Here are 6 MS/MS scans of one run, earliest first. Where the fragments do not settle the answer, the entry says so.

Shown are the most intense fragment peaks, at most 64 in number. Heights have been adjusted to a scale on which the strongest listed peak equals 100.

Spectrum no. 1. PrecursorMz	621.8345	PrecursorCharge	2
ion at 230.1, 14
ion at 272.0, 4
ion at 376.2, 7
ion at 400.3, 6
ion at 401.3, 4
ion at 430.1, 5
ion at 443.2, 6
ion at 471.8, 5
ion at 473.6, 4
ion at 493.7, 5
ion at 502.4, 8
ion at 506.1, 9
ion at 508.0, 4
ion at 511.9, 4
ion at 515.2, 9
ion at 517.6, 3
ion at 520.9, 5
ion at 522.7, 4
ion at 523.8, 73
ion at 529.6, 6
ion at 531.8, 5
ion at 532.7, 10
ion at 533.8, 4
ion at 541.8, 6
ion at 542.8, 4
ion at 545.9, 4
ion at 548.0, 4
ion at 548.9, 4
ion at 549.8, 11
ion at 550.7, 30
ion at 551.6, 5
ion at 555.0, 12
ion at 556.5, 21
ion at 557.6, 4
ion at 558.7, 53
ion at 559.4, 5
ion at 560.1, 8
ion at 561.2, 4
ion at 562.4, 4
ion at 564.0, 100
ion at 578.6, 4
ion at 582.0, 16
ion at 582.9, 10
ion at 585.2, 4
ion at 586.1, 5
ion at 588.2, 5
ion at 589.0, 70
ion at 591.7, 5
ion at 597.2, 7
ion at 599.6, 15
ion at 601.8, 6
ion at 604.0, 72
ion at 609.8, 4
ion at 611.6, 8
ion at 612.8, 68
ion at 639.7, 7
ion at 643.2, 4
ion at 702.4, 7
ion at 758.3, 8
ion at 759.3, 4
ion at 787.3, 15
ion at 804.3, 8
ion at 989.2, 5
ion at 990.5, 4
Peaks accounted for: none made
Best candidate: none found

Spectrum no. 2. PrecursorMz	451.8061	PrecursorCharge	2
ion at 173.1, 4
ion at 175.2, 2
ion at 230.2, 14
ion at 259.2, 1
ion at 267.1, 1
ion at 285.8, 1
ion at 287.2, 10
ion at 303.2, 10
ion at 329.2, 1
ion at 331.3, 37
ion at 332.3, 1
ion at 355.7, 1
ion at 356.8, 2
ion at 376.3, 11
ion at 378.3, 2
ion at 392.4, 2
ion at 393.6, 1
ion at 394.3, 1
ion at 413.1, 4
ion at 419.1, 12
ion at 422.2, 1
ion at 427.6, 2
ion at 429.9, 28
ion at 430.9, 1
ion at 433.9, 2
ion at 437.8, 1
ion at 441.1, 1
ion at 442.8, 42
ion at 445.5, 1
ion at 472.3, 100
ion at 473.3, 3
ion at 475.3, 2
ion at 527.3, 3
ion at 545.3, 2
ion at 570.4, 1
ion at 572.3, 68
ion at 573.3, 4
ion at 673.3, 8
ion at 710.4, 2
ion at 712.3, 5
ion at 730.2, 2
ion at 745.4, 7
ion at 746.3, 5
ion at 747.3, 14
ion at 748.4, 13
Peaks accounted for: none made
Best candidate: no confident match

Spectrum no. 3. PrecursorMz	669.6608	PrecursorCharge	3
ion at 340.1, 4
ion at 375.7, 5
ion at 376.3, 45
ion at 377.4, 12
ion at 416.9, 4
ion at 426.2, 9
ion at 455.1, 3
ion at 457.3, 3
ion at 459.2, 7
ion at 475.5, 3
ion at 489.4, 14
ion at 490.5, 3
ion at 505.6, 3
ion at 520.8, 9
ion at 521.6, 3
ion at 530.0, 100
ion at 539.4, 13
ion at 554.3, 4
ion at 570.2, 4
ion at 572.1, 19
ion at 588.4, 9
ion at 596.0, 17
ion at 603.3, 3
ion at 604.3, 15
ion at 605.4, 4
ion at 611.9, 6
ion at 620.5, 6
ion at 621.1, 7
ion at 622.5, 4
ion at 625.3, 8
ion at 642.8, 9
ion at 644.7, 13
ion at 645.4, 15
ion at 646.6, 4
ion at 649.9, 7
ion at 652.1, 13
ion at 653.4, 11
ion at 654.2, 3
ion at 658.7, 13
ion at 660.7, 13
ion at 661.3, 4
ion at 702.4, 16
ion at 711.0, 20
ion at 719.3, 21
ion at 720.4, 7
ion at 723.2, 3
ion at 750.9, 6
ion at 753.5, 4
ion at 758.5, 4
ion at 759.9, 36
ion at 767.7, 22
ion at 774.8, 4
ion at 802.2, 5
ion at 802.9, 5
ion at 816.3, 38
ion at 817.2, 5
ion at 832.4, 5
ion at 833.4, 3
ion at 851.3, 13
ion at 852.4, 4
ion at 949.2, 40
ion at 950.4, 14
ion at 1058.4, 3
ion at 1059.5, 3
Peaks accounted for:
y1+ +K(+229.16) 376.3
y3+ +PF 620.5
y6+ +DDV 949.2
y6++ 475.5
y7++ +Q 539.4
b6+ 1058.4
b6++ 530.0
b8++ +DD 644.7
y3-NH3+ 603.3
y4-NH3+ 702.4
b5-H3PO4+ 832.4
b6-H2O++ 520.8
b9-H3PO4++ 645.4
b11-H3PO4++ 767.7
y8++ or b8-H3PO4++ 596.0
y4+ or b4-H3PO4+ 719.3
b11++ or y11++ 816.3
y1+ isotope 377.4
y6+ isotope 950.4
Best candidate: (+229.16)-M(+15.99)IC(+57.02)S(+79.97)IQDDVPFK(+229.16) [0.80]

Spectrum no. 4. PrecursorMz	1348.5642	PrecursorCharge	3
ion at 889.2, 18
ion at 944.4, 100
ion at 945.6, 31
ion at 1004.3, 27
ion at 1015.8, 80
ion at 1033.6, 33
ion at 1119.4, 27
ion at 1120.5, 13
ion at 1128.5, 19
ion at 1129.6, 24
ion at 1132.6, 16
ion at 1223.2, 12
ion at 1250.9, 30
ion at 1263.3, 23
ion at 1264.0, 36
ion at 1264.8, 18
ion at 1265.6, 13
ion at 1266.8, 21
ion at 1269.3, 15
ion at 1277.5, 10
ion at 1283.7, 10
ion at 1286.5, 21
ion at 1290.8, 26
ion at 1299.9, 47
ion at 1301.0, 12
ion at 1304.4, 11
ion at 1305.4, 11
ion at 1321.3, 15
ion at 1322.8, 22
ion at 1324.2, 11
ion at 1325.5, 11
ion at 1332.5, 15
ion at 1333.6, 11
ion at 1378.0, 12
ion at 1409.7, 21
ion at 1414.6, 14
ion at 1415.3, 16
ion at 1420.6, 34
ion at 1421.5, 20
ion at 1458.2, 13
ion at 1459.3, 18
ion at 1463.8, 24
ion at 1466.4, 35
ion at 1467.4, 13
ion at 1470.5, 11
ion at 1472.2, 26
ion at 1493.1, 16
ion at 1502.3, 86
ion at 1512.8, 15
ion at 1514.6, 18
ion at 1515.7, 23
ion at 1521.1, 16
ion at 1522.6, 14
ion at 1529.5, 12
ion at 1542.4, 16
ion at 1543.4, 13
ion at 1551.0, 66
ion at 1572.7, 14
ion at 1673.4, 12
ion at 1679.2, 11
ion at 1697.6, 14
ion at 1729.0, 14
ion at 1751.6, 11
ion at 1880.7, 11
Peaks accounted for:
y6+ 944.4
y8+ +LA 1128.5
y9+ +H 1265.6
y11+ +SY 1515.7
y15++ 1033.6
y23++ 1521.1
b7+ 1004.3
b8+ +D 1119.4
b11+ +ADD 1420.6
b24++ 1551.0
y19-H3PO4++ 1264.0
b22-H3PO4++ 1409.7
b23-H3PO4++ 1466.4
b27-H3PO4++ 1679.2
y6+ isotope 945.6
b8+ isotope 1120.5
b11+ isotope 1421.5
Best candidate: (+229.16)-ASQEEDDDADDFES(+79.97)DYEEESYHLAPEEVNK(+229.16) [0.85]

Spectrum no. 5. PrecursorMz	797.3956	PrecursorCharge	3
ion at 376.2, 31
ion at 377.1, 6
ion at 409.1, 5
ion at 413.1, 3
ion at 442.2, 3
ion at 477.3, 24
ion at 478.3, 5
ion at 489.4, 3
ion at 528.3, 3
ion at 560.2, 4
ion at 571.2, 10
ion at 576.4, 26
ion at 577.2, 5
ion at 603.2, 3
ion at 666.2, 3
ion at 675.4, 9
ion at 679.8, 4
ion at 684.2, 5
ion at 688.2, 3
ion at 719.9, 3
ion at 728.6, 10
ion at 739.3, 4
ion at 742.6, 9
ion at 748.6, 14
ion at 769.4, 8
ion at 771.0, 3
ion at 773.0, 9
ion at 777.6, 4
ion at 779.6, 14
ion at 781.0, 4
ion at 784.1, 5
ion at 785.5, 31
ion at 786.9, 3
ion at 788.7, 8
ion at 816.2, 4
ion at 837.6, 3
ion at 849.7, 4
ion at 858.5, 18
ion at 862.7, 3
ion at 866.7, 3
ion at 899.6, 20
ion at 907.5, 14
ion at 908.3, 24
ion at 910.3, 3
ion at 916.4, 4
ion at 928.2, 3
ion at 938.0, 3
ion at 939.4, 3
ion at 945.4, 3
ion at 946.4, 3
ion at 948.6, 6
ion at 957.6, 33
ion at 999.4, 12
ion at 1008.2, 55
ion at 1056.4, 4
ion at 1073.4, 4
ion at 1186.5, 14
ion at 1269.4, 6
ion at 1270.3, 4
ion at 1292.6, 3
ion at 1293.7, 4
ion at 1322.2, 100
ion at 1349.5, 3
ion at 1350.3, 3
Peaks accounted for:
y1+ +K(+229.16) 376.2
y2+ +T 477.3
y3+ +V 576.4
y4+ +V 675.4
y5+ +L 788.7
b5+ 560.2
b6+ +Q 688.2
b8+ +QE 945.4
b9+ +Q 1073.4
b12++ +TIA 679.8
b15++ +EDL 858.5
b16++ +V 908.3
b17++ +V 957.6
b18++ +T 1008.2
b4-H2O+ 413.1
b18-H2O++ or b18-NH3++ 999.4
y1+ isotope 377.1
y2+ isotope 478.3
y3+ isotope 577.2
Best candidate: (+42.01)-SGEDEQQEQTIAEDLVVTK(+229.16) [0.99]

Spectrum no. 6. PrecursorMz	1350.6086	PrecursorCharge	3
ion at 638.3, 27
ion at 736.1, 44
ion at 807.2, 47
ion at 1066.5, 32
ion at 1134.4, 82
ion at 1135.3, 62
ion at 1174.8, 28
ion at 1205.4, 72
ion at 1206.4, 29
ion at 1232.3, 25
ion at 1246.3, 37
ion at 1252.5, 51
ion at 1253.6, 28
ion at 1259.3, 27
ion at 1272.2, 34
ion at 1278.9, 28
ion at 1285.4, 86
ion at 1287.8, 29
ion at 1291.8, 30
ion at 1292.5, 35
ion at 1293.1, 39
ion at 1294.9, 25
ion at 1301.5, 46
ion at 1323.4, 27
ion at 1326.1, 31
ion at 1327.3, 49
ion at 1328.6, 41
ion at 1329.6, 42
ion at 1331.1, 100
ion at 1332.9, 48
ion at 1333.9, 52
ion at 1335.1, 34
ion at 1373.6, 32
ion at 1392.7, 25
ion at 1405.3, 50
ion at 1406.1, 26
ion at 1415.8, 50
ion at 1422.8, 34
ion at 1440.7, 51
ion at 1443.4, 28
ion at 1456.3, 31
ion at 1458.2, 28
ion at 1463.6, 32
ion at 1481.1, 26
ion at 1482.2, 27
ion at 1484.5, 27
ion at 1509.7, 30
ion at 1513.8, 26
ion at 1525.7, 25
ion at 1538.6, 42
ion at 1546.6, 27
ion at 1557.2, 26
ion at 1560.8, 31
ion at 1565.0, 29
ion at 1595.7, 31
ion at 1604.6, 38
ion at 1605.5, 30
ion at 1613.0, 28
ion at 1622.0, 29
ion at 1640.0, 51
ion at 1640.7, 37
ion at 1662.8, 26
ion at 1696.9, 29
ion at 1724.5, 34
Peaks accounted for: none made
Best candidate: not identified

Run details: The material is from Homo sapiens. The study examines how short (3 h) amino acid withdrawal remodels the phosphoproteome of cytosolic and nuclear fractions of HEK293T cells. Fractionated samples from fed and starved cells were combined by TMT labelling, enriched for phosphopeptides and split into high-pH fractions. Sample conditions: strain: HEK293T; material: cells; extract: phosphopeptide enrichment (Fe-NTA); fraction: 2. Digestion was done with trypsin. The spectra come from Orbitrap Fusion Lumos, and fragmentation was by CID. Fragment m/z values are accurate only to about 0.5.